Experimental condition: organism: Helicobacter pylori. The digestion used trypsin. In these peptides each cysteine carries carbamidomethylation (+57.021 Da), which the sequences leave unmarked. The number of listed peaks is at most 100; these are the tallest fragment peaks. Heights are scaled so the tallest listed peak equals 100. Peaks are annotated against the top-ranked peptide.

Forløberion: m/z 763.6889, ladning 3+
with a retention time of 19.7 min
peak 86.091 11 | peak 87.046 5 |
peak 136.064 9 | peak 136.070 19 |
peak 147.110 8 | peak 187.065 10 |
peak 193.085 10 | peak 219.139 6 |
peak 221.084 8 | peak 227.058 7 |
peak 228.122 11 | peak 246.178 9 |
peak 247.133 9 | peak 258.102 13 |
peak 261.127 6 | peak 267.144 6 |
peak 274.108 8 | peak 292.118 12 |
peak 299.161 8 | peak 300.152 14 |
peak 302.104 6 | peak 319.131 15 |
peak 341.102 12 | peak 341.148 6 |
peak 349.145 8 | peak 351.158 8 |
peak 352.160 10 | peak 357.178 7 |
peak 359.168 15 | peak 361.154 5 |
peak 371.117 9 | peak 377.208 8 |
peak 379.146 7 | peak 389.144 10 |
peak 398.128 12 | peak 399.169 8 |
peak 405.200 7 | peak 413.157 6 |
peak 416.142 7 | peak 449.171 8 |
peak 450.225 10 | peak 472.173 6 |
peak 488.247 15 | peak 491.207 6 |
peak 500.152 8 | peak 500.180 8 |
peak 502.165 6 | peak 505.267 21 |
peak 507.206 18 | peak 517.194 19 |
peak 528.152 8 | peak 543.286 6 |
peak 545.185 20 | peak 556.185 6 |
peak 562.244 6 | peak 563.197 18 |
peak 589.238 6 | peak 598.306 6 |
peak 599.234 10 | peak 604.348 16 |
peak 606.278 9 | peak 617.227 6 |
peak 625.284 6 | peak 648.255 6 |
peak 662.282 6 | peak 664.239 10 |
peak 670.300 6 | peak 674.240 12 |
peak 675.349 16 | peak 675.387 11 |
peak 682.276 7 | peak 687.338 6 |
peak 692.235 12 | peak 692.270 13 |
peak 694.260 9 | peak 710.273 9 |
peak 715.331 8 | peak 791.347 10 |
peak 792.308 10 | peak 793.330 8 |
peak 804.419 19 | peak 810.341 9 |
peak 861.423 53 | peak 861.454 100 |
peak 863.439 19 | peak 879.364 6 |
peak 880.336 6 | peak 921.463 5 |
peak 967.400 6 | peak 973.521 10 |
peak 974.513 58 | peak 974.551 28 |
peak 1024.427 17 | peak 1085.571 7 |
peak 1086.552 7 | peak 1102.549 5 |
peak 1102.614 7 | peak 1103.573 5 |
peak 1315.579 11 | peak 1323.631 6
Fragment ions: [(147.110, "y1 +K"), (246.178, "y2 +V"), (604.348, "y5 +VQM"), (675.387, "y6 +A"), (804.419, "y7 +E"), (861.454, "y8 +G"), (974.551, "y9 +I"), (1102.614, "y10 +Q"), (416.142, "b4"), (710.273, "b6 +FF"), (967.400, "b9 +VSA"), (1024.427, "b10 +G"), (1315.579, "b12 +YQ"), (488.247, "y4-NH3"), (1085.571, "y10-NH3"), (543.286, "y10-NH3++"), (398.128, "b4-H2O"), (692.270, "b6-H2O"), (791.347, "b7-H2O"), (792.308, "b7-NH3"), (879.364, "b8-NH3"), (357.178, "int(GEAV)")]
Best hit: EDNGFFVSAGYQIGEAVQMVK - almost certain, 99%
Calculated mass: 2288.0783 Da | Explained intensity: 29% | Cleavages seen: 12 of 20 | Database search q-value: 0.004 | Neutral mass: 2288.045 Da | Order not shown by the fragments: E1-G4, V7-A9, V17-M19